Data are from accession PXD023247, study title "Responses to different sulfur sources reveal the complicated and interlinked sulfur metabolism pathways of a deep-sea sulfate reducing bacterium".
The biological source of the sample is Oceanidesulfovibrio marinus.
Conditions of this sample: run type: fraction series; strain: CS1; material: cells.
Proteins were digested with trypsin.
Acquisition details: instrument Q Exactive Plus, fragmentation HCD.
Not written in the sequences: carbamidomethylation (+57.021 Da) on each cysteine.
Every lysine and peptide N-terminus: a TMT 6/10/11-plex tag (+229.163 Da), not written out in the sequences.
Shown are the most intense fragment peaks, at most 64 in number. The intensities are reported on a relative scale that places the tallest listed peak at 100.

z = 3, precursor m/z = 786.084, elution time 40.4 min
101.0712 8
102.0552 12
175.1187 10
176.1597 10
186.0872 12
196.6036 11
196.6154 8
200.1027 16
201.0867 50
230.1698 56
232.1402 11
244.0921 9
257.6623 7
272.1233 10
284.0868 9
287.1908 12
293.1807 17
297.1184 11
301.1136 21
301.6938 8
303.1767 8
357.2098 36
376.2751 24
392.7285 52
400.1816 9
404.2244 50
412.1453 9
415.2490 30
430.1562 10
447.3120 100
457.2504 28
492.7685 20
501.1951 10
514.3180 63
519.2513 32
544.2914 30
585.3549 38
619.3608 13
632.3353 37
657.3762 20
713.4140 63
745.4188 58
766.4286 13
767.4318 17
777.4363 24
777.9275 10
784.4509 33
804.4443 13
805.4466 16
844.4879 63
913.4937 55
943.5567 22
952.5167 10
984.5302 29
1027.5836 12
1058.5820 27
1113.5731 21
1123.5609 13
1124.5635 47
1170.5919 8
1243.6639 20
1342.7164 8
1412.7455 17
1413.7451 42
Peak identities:
mz,ion
175.1187,y1 +R
232.1402,y2 +G
303.1767,y3 +A
404.2244,y4 +T
519.2513,y5 +D
632.3353,y6 +L
745.4188,y7 +I
844.4879,y8 +V
943.5567,y9 +V
1058.5820,y10 +D
1243.6639,y12 +GQ
415.2490,b2 +NA
514.3180,b3 +V
585.3549,b4 +A
713.4140,b5 +Q
784.4509,b6 +A
913.4937,b7 +E
984.5302,b8 +A
1113.5731,b9 +E
1170.5919,b10 +G
186.0872,int GQ
200.1027,int AQ
201.0867,int AE
244.0921,int QD
272.1233,int AEA
301.1136,int GQD
400.1816,int AQAE
430.1562,int EGQD
101.0712,imm Q
102.0552,imm E
230.1698,cleaved tag
Proposed sequence: NAVAQAEAEGQDVVILDTAGR 99%
Modified residues: only the fixed ones; Molecular formula: C96[13C]4H167N28[15N]O36; Calculated mass: 2355.2233 Da; From protein: Signal recognition particle protein (ffh, A0A6P1ZKA0); Residues: 174-194